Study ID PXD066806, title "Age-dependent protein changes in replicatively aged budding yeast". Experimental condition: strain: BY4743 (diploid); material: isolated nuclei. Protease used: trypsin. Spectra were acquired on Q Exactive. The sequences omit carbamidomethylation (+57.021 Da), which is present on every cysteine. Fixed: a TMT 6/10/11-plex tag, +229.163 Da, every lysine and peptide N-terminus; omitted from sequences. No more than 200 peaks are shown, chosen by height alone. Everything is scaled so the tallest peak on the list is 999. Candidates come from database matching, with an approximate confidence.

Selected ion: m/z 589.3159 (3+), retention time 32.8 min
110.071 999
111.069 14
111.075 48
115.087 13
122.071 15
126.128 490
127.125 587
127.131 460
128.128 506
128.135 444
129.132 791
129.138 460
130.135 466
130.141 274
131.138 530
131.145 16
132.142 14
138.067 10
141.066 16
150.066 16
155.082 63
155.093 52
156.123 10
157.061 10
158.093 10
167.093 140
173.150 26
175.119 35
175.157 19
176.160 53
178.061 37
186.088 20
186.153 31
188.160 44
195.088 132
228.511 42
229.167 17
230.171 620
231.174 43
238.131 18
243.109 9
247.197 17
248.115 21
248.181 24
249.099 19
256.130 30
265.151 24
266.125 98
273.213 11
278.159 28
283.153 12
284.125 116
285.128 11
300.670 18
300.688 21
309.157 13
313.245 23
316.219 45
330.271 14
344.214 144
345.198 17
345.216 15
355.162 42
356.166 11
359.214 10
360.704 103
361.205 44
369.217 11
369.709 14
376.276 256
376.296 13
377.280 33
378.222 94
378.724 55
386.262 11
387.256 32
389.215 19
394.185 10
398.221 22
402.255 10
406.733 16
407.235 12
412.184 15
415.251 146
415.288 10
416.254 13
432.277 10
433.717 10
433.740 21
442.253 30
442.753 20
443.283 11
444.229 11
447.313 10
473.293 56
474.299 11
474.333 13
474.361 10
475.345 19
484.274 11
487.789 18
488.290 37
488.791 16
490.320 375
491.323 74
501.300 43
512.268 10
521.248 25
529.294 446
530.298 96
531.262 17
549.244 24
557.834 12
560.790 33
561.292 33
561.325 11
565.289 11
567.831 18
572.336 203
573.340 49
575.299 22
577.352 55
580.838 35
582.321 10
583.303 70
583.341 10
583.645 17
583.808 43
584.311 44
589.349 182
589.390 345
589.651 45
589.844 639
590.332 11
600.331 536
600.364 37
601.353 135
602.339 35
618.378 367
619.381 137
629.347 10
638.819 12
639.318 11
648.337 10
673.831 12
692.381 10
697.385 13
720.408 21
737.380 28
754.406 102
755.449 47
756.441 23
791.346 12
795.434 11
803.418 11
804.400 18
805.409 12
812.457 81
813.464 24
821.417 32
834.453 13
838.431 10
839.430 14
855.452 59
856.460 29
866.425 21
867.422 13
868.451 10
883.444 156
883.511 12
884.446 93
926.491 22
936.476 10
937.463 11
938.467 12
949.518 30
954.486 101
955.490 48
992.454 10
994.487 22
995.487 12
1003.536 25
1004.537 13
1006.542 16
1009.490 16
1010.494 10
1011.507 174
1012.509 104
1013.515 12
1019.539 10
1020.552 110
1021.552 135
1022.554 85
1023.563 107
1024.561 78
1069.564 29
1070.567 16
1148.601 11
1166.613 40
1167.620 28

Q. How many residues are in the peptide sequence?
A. Number of residues: 13.

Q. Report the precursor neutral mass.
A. Taking the proton mass 1.00728 off the m/z and then multiplying by 3 gives 1764.926 Da.

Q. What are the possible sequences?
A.
* NANAPGEAGHQNK [0.99]

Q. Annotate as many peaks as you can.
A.
y1: 376.276
y2: 490.320
y3: 618.378
y4²⁺: 378.222
y5: 812.457
y5²⁺: 406.733
y6²⁺: 442.253
y8: 1069.564
y9: 1166.613
b1: 344.214
b2: 415.251
b3: 529.294
b4: 600.331
b5: 697.385
b6: 754.406
b7: 883.444
b8: 954.486
b9: 1011.507
b11²⁺: 638.819
y2-NH3: 473.293
y3-H2O: 600.364
y3-NH3: 601.353
y4-NH3²⁺: 369.709
y5-NH3: 795.434
y6-NH3²⁺: 433.740
y9-H2O: 1148.601
y9-NH3²⁺: 575.299
b2-NH3: 398.221
b3-NH3: 512.268
b4-H2O: 582.321
b6-NH3: 737.380
b7-NH3: 866.425
b8-H2O: 936.476
b8-NH3: 937.463
b9-NH3: 994.487
a1: 316.219
a2: 387.256
a3: 501.300
a4: 572.336
a7: 855.452
a8: 926.491
precursor-NH3³⁺: 583.645
internal PG: 155.082
internal AN-CO: 158.093
internal GH-CO: 167.093
internal AN: 186.088
internal GH: 195.088
internal HQ-CO: 238.131
internal QN: 243.109
internal HQ: 266.125
internal PGE: 284.125
internal APGE: 355.162
internal AGHQ: 394.185
internal PGEAG: 412.184
internal PGEAGH: 549.244
immonium H: 110.071
tag ion: 230.171
reporter: 126.128
reporter: 127.125
reporter: 127.131
reporter: 128.128
reporter: 128.135
reporter: 129.132
reporter: 129.138
reporter: 130.135
reporter: 130.141
reporter: 131.138
reporter: 131.145
immonium H+i: 111.075
reporter+i: 132.142
tag ion+i: 231.174
internal PGE+i: 285.128
b1+i: 345.216
internal APGE+i: 356.166
y1+i: 377.280
y4²⁺+i: 378.724
y5²⁺+i: 407.235
b2+i: 416.254
y6²⁺+i: 442.753
y2-NH3+i: 474.299
y2+i: 491.323
b3+i: 530.298
a4+i: 573.340
y3+i: 619.381
b11²⁺+i: 639.318
y5+i: 813.464
a7+i: 856.460
b7-NH3+i: 867.422
b7+i: 884.446
b8-NH3+i: 938.467
b8+i: 955.490
b9-NH3+i: 995.487
b9+i: 1012.509
b9+2i: 1013.515
y8+i: 1070.567
y9+i: 1167.620